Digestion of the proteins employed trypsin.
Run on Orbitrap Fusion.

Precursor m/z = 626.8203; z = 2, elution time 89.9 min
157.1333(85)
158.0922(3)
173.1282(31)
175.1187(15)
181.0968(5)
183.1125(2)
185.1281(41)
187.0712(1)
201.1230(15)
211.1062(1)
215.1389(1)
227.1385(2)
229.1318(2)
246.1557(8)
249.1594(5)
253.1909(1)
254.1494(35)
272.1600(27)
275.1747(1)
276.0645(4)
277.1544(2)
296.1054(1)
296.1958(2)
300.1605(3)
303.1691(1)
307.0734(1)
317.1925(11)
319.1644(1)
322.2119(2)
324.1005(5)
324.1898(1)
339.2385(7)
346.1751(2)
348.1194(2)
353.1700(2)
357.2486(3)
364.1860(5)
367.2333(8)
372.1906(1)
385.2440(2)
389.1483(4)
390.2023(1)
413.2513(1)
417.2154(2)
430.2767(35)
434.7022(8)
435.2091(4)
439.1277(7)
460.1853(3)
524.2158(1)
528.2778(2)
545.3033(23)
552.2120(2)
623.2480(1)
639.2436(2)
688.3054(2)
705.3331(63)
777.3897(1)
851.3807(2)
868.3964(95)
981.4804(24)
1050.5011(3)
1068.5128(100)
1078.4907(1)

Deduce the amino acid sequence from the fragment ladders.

Precursor m/z = 626.8203, charge = 2+, neutral mass = 1251.626 Da.

The y-ion series, read from the C-terminus, with a start of 19.018 (water plus a proton):
y1 175.1187: +156.1009 = R
y2 246.1557: +71.0370 = A
y3 317.1925: +71.0368 = A
y4 430.2767: +113.0842 = L/I
y5 545.3033: +115.0266 = D
y6 705.3331: +160.0298 = C(+57.02)
y7 868.3964: +163.0633 = Y
y8 981.4804: +113.0840 = L/I
y9 1068.5128: +87.0324 = S
Last y ion to whole peptide (MH+): 184.12 = a mass that would fit A + L/I

From a start of one proton (1.007), the b ions read from the N-terminal end:
b2 185.1281: +184.1208 = a mass that would fit A + L/I
b3 272.1600: +87.0319 = S
b4 385.2440: +113.0840 = L/I

What the steps support is [gap 184.1208]SLYC[Carbamidomethyl]DLAAR; they leave the rest open. L stands for leucine or isoleucine, which have the same mass.

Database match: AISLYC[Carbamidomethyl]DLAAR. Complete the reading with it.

AI accounts for the 184.1208 gap (calc. 184.121).
Its calculated mass is 1251.628 Da, and the precursor gives 1251.626.

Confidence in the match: 0.99
Assignments:
- a2, 157.1333
- y1-NH3, 158.0922
- int IS-CO, 173.1282
- y1, 175.1187
- int IS-H2O, 183.1125
- b2, 185.1281
- int IS, 201.1230
- y2-NH3, 229.1318
- y2, 246.1557
- int LY-CO, 249.1594
- b3-H2O, 254.1494
- b3, 272.1600
- int C[Carbamidomethyl]D, 276.0645
- int LY, 277.1544
- int YC[Carbamidomethyl]-CO, 296.1054
- y3, 317.1925
- int YC[Carbamidomethyl], 324.1005
- int SLY-H2O, 346.1751
- y6++, 353.1700
- a4, 357.2486
- int SLY, 364.1860
- b4-H2O, 367.2333
- b4, 385.2440
- int C[Carbamidomethyl]DL, 389.1483
- y4-NH3, 413.2513
- y4, 430.2767
- y7++, 434.7022
- int YC[Carbamidomethyl]D, 439.1277
- int C[Carbamidomethyl]DLA, 460.1853
- int SLYC[Carbamidomethyl], 524.2158
- y5-NH3, 528.2778
- y5, 545.3033
- int LYC[Carbamidomethyl]D, 552.2120
- y6-NH3, 688.3054
- y6, 705.3331
- y7, 868.3964
- y8, 981.4804
- y9-H2O, 1050.5011
- y9, 1068.5128